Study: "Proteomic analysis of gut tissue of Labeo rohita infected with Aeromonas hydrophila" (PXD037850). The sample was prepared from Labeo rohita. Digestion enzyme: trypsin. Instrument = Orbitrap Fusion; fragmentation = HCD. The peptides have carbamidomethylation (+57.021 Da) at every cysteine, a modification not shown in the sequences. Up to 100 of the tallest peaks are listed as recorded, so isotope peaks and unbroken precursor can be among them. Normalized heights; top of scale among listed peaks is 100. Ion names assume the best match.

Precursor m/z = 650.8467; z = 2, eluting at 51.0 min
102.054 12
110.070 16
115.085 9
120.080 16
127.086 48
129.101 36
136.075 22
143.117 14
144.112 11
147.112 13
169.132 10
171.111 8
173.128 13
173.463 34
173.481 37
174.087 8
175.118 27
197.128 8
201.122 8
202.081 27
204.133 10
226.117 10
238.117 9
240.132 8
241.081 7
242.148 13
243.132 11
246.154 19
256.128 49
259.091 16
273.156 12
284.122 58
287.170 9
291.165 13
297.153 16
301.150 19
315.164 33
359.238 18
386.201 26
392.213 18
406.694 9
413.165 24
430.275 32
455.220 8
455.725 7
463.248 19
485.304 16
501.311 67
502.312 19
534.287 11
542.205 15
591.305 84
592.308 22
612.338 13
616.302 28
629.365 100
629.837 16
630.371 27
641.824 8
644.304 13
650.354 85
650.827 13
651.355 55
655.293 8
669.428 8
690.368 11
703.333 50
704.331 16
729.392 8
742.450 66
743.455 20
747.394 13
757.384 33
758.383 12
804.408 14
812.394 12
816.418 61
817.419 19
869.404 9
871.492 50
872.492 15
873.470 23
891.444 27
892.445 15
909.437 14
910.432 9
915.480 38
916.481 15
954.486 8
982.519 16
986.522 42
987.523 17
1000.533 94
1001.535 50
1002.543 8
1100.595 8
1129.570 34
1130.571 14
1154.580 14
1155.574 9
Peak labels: 175.12 y1, 616.30 y6, 703.33 y7, 816.42 y8, 915.48 y9, 986.52 y10, 202.08 b2, 315.16 b3, 386.20 b4, 455.22 y4-NH3, 297.15 b3-H2O, 174.09 a2, 287.17 a3, 102.05 immonium E, 704.33 y7 M+1, 817.42 y8 M+1, 916.48 y9 M+1, 987.52 y10 M+1
Hits:
  NSLAVLSGSEAPR [99%]
Monoisotopic mass: 1299.6783 Da
Error: +0.4 ppm
Explained intensity: 19%
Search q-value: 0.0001
Stretches of unproven order: N1-S2, G8-P12